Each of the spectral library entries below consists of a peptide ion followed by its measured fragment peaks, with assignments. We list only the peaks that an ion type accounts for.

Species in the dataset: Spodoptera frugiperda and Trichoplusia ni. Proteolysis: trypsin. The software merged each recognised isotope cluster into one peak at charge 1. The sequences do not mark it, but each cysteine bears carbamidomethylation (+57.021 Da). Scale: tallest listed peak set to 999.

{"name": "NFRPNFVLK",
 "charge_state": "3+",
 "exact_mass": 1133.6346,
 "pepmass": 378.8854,
 "ions": [
  {"m_z": 112.087, "h": 56, "label": "imm R-NH3"},
  {"m_z": 120.081, "h": 999, "label": "imm F"},
  {"m_z": 129.102, "h": 616, "label": "y1-H2O"},
  {"m_z": 130.086, "h": 434, "label": "y1-NH3"},
  {"m_z": 147.113, "h": 689, "label": "y1"},
  {"m_z": 234.123, "h": 81, "label": "a2"},
  {"m_z": 242.187, "h": 89, "label": "y2-H2O"},
  {"m_z": 260.197, "h": 526, "label": "y2"},
  {"m_z": 359.263, "h": 145, "label": "y3"},
  {"m_z": 498.247, "h": 31, "label": "b4-NH3"},
  {"m_z": 506.334, "h": 60, "label": "y4"},
  {"m_z": 515.274, "h": 86, "label": "b4"},
  {"m_z": 620.378, "h": 40, "label": "y5"},
  {"m_z": 629.312, "h": 35, "label": "b5"},
  {"m_z": 717.434, "h": 62, "label": "y6"},
  {"m_z": 856.502, "h": 31, "label": "y7-NH3"},
  {"m_z": 873.532, "h": 63, "label": "y7"},
  {"m_z": 1020.603, "h": 32, "label": "y8"}
]}
Probability: 99%

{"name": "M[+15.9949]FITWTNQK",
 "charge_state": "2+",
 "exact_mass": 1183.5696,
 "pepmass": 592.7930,
 "ions": [
  {"m_z": 120.081, "h": 645, "label": "imm F"},
  {"m_z": 129.102, "h": 999, "label": "y1-H2O"},
  {"m_z": 130.086, "h": 422, "label": "y1-NH3"},
  {"m_z": 147.113, "h": 616, "label": "y1"},
  {"m_z": 159.092, "h": 119, "label": "imm W"},
  {"m_z": 231.115, "h": 106, "label": "b2-CH4SO"},
  {"m_z": 237.123, "h": 203, "label": "y4-NH3++"},
  {"m_z": 258.143, "h": 390, "label": "y2-NH3"},
  {"m_z": 267.116, "h": 756, "label": "a2"},
  {"m_z": 295.112, "h": 279, "label": "b2"},
  {"m_z": 344.197, "h": 213, "label": "b3-CH4SO"},
  {"m_z": 372.189, "h": 97, "label": "y3-NH3"},
  {"m_z": 389.216, "h": 127, "label": "y3"},
  {"m_z": 408.195, "h": 185, "label": "b3"},
  {"m_z": 490.263, "h": 264, "label": "y4"},
  {"m_z": 676.341, "h": 162, "label": "y5"},
  {"m_z": 777.389, "h": 365, "label": "y6"},
  {"m_z": 873.443, "h": 132, "label": "y7-NH3"},
  {"m_z": 890.481, "h": 76, "label": "y7"}
]}
Probability: 99%

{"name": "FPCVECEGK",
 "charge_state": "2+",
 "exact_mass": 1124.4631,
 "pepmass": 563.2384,
 "ions": [
  {"m_z": 120.081, "h": 999, "label": "imm F"},
  {"m_z": 129.102, "h": 322, "label": "y1-H2O"},
  {"m_z": 130.086, "h": 148, "label": "y1-NH3"},
  {"m_z": 133.043, "h": 77, "label": "imm C(cam)"},
  {"m_z": 147.113, "h": 172, "label": "y1"},
  {"m_z": 186.123, "h": 50, "label": "y2-H2O"},
  {"m_z": 187.107, "h": 74, "label": "y2-NH3"},
  {"m_z": 204.134, "h": 165, "label": "y2"},
  {"m_z": 217.133, "h": 111, "label": "a2"},
  {"m_z": 245.128, "h": 54, "label": "b2"},
  {"m_z": 315.168, "h": 58, "label": "y3-H2O"},
  {"m_z": 333.179, "h": 55, "label": "y3"},
  {"m_z": 357.160, "h": 51, "label": "internal-PCV"},
  {"m_z": 389.148, "h": 49, "label": "internal-CVE"},
  {"m_z": 405.158, "h": 32, "label": "b3"},
  {"m_z": 486.201, "h": 39, "label": "internal-PCVE"},
  {"m_z": 493.207, "h": 110, "label": "y4"},
  {"m_z": 604.238, "h": 45, "label": "y5-H2O"},
  {"m_z": 622.249, "h": 119, "label": "y5"},
  {"m_z": 721.317, "h": 161, "label": "y6"},
  {"m_z": 881.346, "h": 250, "label": "y7"},
  {"m_z": 978.401, "h": 320, "label": "y8"}
]}
Probability: 99%

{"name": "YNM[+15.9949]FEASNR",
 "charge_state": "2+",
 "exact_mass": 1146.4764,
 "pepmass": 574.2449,
 "ions": [
  {"m_z": 112.087, "h": 36, "label": "imm R-NH3"},
  {"m_z": 120.081, "h": 183, "label": "imm F"},
  {"m_z": 136.076, "h": 999, "label": "imm Y"},
  {"m_z": 158.092, "h": 119, "label": "y1-NH3"},
  {"m_z": 175.119, "h": 236, "label": "y1"},
  {"m_z": 261.085, "h": 210, "label": "b2-NH3"},
  {"m_z": 272.134, "h": 45, "label": "y2-NH3"},
  {"m_z": 278.113, "h": 236, "label": "b2"},
  {"m_z": 289.162, "h": 39, "label": "y2"},
  {"m_z": 359.169, "h": 25, "label": "y3-NH3"},
  {"m_z": 361.149, "h": 66, "label": "b3-CH4SO"},
  {"m_z": 376.194, "h": 145, "label": "y3"},
  {"m_z": 408.121, "h": 41, "label": "b3-NH3"},
  {"m_z": 425.148, "h": 80, "label": "b3"},
  {"m_z": 430.200, "h": 42, "label": "y4-NH3"},
  {"m_z": 447.231, "h": 444, "label": "y4"},
  {"m_z": 558.261, "h": 62, "label": "y5-H2O"},
  {"m_z": 559.248, "h": 37, "label": "y5-NH3"},
  {"m_z": 576.274, "h": 385, "label": "y5"},
  {"m_z": 706.310, "h": 27, "label": "y6-NH3"},
  {"m_z": 723.341, "h": 504, "label": "y6"},
  {"m_z": 806.379, "h": 377, "label": "y7-CH4SO"},
  {"m_z": 870.374, "h": 89, "label": "y7"},
  {"m_z": 920.424, "h": 84, "label": "y8-CH4SO"}
]}
Probability: 99%

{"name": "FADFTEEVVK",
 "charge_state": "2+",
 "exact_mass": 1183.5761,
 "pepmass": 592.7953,
 "ions": [
  {"m_z": 120.081, "h": 999, "label": "imm F"},
  {"m_z": 129.103, "h": 228, "label": "y1-H2O"},
  {"m_z": 130.087, "h": 110, "label": "y1-NH3"},
  {"m_z": 147.113, "h": 185, "label": "y1"},
  {"m_z": 191.118, "h": 278, "label": "a2"},
  {"m_z": 219.113, "h": 126, "label": "b2"},
  {"m_z": 246.181, "h": 55, "label": "y2"},
  {"m_z": 334.140, "h": 72, "label": "b3"},
  {"m_z": 345.251, "h": 35, "label": "y3"},
  {"m_z": 346.140, "h": 21, "label": "internal-DFT-H2O"},
  {"m_z": 358.164, "h": 18, "label": "internal-EEV"},
  {"m_z": 360.140, "h": 56, "label": "internal-TEE"},
  {"m_z": 364.153, "h": 19, "label": "internal-DFT"},
  {"m_z": 459.210, "h": 23, "label": "internal-TEEV"},
  {"m_z": 474.294, "h": 28, "label": "y4"},
  {"m_z": 603.333, "h": 25, "label": "y5"},
  {"m_z": 704.388, "h": 54, "label": "y6"},
  {"m_z": 851.449, "h": 43, "label": "y7"},
  {"m_z": 966.478, "h": 71, "label": "y8"},
  {"m_z": 1037.514, "h": 24, "label": "y9"}
]}
Probability: 99%

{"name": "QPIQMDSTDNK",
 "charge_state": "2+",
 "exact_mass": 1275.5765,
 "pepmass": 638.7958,
 "ions": [
  {"m_z": 129.102, "h": 999, "label": "y1-H2O"},
  {"m_z": 130.086, "h": 169, "label": "y1-NH3"},
  {"m_z": 147.113, "h": 265, "label": "y1"},
  {"m_z": 198.124, "h": 55, "label": "a2"},
  {"m_z": 208.108, "h": 376, "label": "b2-H2O"},
  {"m_z": 209.092, "h": 364, "label": "b2-NH3"},
  {"m_z": 226.118, "h": 257, "label": "b2"},
  {"m_z": 243.147, "h": 56, "label": "y2-H2O"},
  {"m_z": 244.129, "h": 157, "label": "y2-NH3"},
  {"m_z": 261.156, "h": 541, "label": "y2"},
  {"m_z": 321.192, "h": 50, "label": "b3-H2O"},
  {"m_z": 322.174, "h": 56, "label": "b3-NH3"},
  {"m_z": 339.202, "h": 200, "label": "b3"},
  {"m_z": 376.183, "h": 126, "label": "y3"},
  {"m_z": 449.252, "h": 65, "label": "b4-H2O"},
  {"m_z": 450.235, "h": 131, "label": "b4-NH3"},
  {"m_z": 477.230, "h": 96, "label": "y4"},
  {"m_z": 564.262, "h": 224, "label": "y5"},
  {"m_z": 662.265, "h": 35, "label": "y6-NH3"},
  {"m_z": 679.289, "h": 222, "label": "y6"},
  {"m_z": 695.318, "h": 175, "label": "b6-H2O"},
  {"m_z": 782.349, "h": 56, "label": "b7-H2O"},
  {"m_z": 810.328, "h": 247, "label": "y7"},
  {"m_z": 920.376, "h": 115, "label": "y8-H2O"},
  {"m_z": 921.360, "h": 199, "label": "y8-NH3"},
  {"m_z": 938.388, "h": 79, "label": "y8"},
  {"m_z": 998.423, "h": 321, "label": "b9-H2O"},
  {"m_z": 1051.472, "h": 76, "label": "y9"},
  {"m_z": 1112.467, "h": 35, "label": "b10-H2O"},
  {"m_z": 1113.442, "h": 87, "label": "b10-NH3"}
]}
Probability: 99%